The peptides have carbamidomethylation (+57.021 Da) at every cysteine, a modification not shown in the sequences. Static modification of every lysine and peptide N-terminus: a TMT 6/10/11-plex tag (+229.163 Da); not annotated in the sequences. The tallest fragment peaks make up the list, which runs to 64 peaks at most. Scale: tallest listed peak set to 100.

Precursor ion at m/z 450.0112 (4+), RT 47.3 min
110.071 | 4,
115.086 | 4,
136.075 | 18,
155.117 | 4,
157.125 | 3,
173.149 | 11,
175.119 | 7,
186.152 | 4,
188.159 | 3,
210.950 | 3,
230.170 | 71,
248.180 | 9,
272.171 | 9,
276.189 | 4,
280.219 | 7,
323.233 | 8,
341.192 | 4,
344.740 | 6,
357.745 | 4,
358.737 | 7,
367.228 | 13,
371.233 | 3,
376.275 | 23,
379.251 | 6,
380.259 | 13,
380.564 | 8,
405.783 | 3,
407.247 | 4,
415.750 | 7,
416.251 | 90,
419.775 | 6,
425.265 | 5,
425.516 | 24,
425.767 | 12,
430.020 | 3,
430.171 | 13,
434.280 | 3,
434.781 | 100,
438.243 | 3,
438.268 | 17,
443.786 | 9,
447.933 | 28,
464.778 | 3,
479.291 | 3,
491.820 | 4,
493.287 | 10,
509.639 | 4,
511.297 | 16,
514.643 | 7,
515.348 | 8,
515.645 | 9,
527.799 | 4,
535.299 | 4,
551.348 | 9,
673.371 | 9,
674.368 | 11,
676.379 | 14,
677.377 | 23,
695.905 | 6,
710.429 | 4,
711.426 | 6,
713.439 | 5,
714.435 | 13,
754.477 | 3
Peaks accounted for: 376.28 (y1+) | 323.23 (y3++) | 358.74 (b2++) | 416.25 (b3++) | 464.78 (b4++) | 493.29 (b5++) | 515.35 (y2-NH3+) | 357.75 (y4-H3PO4++) | 434.78 (y6-H3PO4++) | 407.25 (b3-H2O++) | 527.80 (b6-H3PO4++) | 425.52 (prec-H3PO4++++) | 230.17 (tag ion) | 425.77 (prec-H3PO4++++ M+1)
What it could be:
1. KEDPGS(ph)LRK	99%
PTMs: phosphorylation on S6 | Elemental formula: C67[13C]12H137N17[15N]3O24P | Precursor mass error: -0.5 ppm | Explained intensity: 48% | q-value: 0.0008 | From protein: G protein-regulated inducer of neurite outgrowth 1 (GPRIN1, Q7Z2K8) | Residues: 232-240 | Species: Homo sapiens | Neutral mass: 1796.016 Da | Order not shown by the fragments: K1-E2, L7-R8

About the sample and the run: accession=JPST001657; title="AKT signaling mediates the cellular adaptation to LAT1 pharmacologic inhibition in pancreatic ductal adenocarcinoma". The sample was sourced from Homo sapiens. The study asks how pancreatic cancer cells adapt to pharmacologic inhibition of the amino acid transporter LAT1. MIA PaCa-2 cells were treated with the LAT1 inhibitor JPH203, and a second experiment combined it with the AKT inhibitor MK-2206. Each experiment is one TMT-multiplexed set: the phosphoproteomics set was enriched by IMAC and run as several fractions, and the combination set was run as two runs. Proteins were subjected to digestion with trypsin. The instrument used was Q Exactive.